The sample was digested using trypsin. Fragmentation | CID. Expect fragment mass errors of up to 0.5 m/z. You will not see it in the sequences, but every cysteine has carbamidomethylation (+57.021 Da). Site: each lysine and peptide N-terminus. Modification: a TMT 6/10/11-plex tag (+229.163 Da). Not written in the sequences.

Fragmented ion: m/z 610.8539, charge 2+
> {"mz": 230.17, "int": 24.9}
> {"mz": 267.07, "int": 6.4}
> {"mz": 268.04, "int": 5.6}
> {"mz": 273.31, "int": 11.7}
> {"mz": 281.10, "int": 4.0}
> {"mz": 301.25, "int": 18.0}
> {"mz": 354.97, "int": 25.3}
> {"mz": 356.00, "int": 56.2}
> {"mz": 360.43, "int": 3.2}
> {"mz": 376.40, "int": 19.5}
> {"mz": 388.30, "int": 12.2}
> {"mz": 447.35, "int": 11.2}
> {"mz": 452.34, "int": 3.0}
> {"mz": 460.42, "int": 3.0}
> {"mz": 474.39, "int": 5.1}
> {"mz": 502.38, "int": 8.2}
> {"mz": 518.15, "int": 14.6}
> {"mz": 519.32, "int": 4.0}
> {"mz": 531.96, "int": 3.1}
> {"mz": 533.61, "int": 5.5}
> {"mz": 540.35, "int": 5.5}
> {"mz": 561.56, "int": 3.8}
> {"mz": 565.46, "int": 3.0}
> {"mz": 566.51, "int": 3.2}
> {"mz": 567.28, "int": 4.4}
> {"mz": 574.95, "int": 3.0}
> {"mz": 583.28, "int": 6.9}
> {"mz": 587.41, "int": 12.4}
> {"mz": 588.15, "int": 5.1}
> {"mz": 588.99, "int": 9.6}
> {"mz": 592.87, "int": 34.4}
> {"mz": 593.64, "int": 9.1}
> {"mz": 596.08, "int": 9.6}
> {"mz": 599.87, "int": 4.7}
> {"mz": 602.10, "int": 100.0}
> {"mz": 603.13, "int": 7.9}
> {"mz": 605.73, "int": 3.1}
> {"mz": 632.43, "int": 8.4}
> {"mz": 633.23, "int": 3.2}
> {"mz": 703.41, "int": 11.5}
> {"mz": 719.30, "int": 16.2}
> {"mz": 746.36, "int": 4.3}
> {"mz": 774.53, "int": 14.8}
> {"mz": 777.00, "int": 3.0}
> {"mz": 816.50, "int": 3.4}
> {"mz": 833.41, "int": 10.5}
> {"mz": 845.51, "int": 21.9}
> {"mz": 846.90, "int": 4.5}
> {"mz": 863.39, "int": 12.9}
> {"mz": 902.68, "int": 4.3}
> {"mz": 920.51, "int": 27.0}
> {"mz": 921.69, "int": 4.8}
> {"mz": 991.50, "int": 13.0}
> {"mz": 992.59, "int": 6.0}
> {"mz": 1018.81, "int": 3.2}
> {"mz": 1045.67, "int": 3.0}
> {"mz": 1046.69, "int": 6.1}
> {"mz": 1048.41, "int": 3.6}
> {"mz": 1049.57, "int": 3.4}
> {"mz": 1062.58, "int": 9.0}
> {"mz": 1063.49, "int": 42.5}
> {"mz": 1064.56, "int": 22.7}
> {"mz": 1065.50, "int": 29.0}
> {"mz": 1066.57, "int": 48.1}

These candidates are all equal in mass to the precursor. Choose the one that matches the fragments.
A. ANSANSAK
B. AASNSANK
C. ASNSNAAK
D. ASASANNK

The answer is ASNSNAAK, option C. Count the b and y ions that match: 10 for A, 6 for B, 16 for C and 7 for D.

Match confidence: confident, 99%
Fragment ions: 602.10 [parent-H2O++], 920.51 [y7+], 845.51 [b7+], 376.40 [y1+], 301.25 [b1+], 719.30 [y5+], 774.53 [b6+], 518.15 [y3+], 388.30 [b2+], 273.31 [a1+], 703.41 [b5+], 447.35 [y2+], 833.41 [y6+], 632.43 [y4+], 502.38 [b3+], 474.39 [a3+], 921.69 [y7+ 13C], 519.32 [y3+ 13C], 816.50 [y6-NH3+], 633.23 [y4+ 13C]